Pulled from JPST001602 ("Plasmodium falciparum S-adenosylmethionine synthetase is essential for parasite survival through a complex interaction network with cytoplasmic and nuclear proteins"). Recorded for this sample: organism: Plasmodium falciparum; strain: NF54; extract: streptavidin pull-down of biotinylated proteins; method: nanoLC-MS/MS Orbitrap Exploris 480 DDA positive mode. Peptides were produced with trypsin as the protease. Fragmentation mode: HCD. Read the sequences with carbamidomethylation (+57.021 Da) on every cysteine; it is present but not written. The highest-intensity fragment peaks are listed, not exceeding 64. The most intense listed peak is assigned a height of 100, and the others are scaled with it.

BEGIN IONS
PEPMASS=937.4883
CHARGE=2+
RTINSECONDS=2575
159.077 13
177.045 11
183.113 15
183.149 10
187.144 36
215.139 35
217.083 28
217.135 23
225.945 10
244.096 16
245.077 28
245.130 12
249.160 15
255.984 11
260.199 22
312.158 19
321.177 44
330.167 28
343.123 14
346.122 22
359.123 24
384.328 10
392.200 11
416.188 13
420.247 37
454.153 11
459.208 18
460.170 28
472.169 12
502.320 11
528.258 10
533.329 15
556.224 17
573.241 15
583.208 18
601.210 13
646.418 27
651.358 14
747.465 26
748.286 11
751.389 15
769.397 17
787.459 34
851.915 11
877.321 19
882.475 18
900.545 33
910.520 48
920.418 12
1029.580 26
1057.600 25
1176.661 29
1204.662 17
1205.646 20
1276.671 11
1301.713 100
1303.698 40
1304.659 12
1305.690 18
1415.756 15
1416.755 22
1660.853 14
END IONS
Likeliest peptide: ITDENPFFYTLIVSSK 0.99
Intensity explained: 54%
Backbone bonds with an ion: 12 of 15
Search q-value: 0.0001
Observed mass: 1872.962 Da
Peaks accounted for:
ion	m/z
y11	1301.713
y8	910.520
y3	321.177
y4	420.247
a2	187.144
b2	215.139
DE internal	245.077
TD internal	217.083
TDEN internal	460.170
b3	330.167
y6	646.418
y7	747.465
y9	1057.600
PF-CO internal	217.135
y12 isotope	1416.755
TDE internal	346.122
b3-H2O	312.158
b4	459.208
PFFYTL internal	769.397
b5-NH3	556.224
y10	1204.662
y5	533.329
y12	1415.756
y11^2	651.358
PF internal	245.130